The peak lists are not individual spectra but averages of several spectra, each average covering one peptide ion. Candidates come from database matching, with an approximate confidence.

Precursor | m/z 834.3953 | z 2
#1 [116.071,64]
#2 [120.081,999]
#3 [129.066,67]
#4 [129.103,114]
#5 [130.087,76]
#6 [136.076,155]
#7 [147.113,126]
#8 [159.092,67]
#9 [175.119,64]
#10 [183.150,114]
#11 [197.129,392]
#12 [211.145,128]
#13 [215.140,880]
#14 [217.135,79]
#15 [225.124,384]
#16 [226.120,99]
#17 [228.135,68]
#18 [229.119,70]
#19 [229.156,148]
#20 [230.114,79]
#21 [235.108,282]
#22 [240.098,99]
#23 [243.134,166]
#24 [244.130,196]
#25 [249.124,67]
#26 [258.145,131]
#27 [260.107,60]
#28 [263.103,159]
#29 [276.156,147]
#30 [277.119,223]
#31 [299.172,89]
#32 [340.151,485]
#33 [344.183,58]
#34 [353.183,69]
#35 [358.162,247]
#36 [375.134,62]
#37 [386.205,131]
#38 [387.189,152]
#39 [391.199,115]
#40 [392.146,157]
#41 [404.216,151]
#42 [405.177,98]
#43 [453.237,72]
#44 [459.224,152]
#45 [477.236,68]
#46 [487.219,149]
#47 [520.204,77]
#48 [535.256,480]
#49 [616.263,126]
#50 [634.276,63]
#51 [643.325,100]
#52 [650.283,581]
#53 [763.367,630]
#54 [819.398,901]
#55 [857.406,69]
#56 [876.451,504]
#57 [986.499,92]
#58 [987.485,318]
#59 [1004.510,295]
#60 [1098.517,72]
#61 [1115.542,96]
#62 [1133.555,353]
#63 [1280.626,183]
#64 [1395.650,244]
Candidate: EIDFEQLLEM(ox)QEK (0.99)
Mods: oxidation on M10
Calculated mass: 1666.7760 Da
Explained intensity: 37%
Bonds covered: 6 of 12
Residues the ladder does not order: E1-I2, F4-E5, Q6-M10
Labelled peaks:
- y1, 147.113
- y2, 276.156
- y3, 404.216
- b2, 243.134
- b3, 358.162
- b5, 634.276
- y1-H2O, 129.103
- y1-NH3, 130.087
- y2-H2O, 258.145
- y3-H2O, 386.205
- y3-NH3, 387.189
- b2-H2O, 225.124
- b3-H2O, 340.151
- b4-H2O, 487.219
- b5-H2O, 616.263
- b7-H2O, 857.406
- a2, 215.140
- int DFE, 392.146
- int FEQ, 405.177
- int DFEQ, 520.204
- imm(F), 120.081

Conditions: Origin (species): Escherichia coli. Fragmentation method: HCD.